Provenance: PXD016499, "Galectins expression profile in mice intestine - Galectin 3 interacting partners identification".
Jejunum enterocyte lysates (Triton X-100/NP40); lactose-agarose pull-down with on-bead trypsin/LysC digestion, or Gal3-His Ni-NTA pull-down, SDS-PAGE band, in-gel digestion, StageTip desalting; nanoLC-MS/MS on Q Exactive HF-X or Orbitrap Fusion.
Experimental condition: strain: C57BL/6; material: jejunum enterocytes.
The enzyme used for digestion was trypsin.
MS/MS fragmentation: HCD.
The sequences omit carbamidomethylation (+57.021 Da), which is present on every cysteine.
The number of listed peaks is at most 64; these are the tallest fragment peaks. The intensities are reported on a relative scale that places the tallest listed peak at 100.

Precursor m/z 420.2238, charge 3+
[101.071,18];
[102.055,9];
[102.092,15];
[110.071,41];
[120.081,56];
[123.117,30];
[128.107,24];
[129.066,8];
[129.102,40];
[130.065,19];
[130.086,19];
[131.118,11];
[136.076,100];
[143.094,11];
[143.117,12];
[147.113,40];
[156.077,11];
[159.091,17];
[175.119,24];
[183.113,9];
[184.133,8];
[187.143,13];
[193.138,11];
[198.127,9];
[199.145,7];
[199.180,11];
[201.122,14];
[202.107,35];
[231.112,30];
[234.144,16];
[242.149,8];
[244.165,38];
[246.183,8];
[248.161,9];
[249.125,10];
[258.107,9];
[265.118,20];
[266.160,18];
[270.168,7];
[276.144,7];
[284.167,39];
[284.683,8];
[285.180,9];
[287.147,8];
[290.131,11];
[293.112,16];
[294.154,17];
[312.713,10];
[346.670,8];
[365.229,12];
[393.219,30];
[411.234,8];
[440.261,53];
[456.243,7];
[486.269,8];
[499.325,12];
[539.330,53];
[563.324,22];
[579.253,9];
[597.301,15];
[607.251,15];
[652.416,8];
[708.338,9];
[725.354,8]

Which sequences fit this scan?
YEQWIVGVHK
Assignment confidence: near certain

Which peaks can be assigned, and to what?
147.113 (y1), 440.261 (y4), 539.330 (y5), 270.168 (y5^2+), 652.416 (y6), 293.112 (b2), 607.251 (b4), 129.102 (y1-H2O), 130.086 (y1-NH3), 266.160 (y2-H2O), 365.229 (y3-H2O), 411.234 (y7-NH3^2+), 265.118 (a2), 579.253 (a4), 294.154 (int(GVH)), 101.071 (Q immonium), 102.055 (E immonium), 110.071 (H immonium), 136.076 (Y immonium), 159.091 (W immonium)

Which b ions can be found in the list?
b2 and b4.

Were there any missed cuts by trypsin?
Zero.